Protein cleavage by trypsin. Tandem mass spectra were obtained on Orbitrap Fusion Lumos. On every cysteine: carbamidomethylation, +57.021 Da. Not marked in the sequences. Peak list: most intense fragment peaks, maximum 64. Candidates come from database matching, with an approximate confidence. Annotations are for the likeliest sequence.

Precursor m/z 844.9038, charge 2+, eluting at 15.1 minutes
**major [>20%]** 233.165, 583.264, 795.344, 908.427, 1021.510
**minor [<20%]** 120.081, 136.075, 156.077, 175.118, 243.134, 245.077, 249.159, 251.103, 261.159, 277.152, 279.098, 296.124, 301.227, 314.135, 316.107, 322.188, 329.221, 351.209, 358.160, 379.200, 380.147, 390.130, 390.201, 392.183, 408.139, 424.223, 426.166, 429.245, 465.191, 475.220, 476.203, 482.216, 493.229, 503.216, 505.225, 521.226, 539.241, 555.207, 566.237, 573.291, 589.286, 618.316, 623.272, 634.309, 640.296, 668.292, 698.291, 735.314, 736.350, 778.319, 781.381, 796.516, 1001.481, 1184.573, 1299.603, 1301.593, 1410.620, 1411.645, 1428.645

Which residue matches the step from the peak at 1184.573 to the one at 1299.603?
The separation is 115.030, consistent with aspartate (D) at residue mass 115.027.

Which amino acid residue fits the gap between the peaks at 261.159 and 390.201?
Here the gap is 129.042, a match for glutamate (E) with its residue mass of 129.043.

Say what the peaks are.
imm(F): 120.08
imm(Y): 136.08
y1: 175.12
a2: 233.17
int(IE): 243.13
int(ED): 245.08
int(YL-CO): 249.16
int(DY-CO): 251.10
b2: 261.16
int(YL): 277.15
int(DY): 279.10
int(PDT-H2O): 296.12
int(PDT): 314.14
y2: 322.19
int(IED): 358.16
int(EDY-H2O): 390.13
b3: 390.20
int(DYL): 392.18
int(EDY): 408.14
y3-NH3: 465.19
y3: 482.22
b4: 505.23
int(IEDY): 521.23
y4-NH3: 566.24
y4: 583.26
a5: 640.30
b5: 668.29
y5: 698.29
y6-NH3: 778.32
b6: 781.38
y6: 795.34
y7: 908.43
y8: 1021.51
y9: 1184.57
y10: 1299.60
y11-H2O: 1410.62
y11: 1428.65

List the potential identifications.
FIEDYLLPDTCFR 99%

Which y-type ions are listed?
y1, y2, y3, y4, y5, y6, y7, y8, y9, y10 and y11.